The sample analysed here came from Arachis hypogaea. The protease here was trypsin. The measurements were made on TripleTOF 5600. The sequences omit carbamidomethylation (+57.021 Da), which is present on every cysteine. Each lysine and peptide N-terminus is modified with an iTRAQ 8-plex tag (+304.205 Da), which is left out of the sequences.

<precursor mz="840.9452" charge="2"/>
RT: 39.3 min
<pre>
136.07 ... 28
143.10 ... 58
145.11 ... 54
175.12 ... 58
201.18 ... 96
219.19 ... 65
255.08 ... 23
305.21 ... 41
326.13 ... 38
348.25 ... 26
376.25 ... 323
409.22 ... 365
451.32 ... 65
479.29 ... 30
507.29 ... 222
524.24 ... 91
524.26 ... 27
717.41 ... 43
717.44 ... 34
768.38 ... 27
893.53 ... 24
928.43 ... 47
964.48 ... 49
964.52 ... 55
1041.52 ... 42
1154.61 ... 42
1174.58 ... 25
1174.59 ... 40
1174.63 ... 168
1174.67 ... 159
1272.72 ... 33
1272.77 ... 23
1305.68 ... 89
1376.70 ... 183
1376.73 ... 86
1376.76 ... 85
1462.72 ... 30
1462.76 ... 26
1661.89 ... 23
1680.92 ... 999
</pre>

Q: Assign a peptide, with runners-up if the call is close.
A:
1. AMPLPVLMN[Deamidated]SFR	secure

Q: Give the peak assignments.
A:
* 175.12 = y1
* 305.21 = cleaved tag
* 348.25 = a1
* 376.25 = b1
* 409.22 = y3
* 479.29 = a2
* 507.29 = b2
* 524.24 = y4
* 768.38 = y6
* 964.48 = y8
* 1174.63 = y10
* 1272.72 = b9
* 1305.68 = y11
* 1680.92 = p

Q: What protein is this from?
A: Cupin type-1 domain-containing protein (Ahy_B06g081675, A0A444YLR8), residues 397 to 408; it is shared, with other genes numbering 1.